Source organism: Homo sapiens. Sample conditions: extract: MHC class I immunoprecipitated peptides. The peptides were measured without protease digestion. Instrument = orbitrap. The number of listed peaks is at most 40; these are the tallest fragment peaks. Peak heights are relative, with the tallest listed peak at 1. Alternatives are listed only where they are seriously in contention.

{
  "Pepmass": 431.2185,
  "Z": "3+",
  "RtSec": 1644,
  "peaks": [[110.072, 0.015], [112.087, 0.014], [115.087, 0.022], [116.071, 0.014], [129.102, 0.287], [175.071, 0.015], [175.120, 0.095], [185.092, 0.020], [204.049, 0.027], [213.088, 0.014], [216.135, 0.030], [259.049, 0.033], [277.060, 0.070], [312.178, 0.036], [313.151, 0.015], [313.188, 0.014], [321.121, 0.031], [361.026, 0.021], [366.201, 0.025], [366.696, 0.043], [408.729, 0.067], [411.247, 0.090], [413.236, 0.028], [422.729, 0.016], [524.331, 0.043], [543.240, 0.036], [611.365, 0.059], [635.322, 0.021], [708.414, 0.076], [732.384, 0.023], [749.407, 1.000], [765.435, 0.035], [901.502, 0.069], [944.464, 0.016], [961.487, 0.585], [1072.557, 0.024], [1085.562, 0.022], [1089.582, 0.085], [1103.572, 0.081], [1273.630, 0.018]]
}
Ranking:
#1 DSKPDPSRSFR	very likely
PTMs: none
Formula: C54H86N18O19
Calculated monoisotopic mass: 1290.6317 Da
Mass error: +1.6 ppm
Bond coverage: 4 of 10
From protein: Microtubule cross-linking factor 2 (MTCL2, O94964)
Protein positions: 796-806
Organism: Homo sapiens
Fragment annotation:
112.087 → imm(R-NH3)
175.071 → a2
175.120 → y1
185.092 → int PS
213.088 → int PD
216.135 → int SK
313.151 → b3-H2O
313.188 → int SKP
366.201 → y6-H2O++
366.696 → y6-NH3++
543.240 → b5
635.322 → y5-NH3
732.384 → y6-NH3
749.407 → y6
944.464 → y8-NH3
961.487 → y8
1072.557 → y9-NH3
1089.582 → y9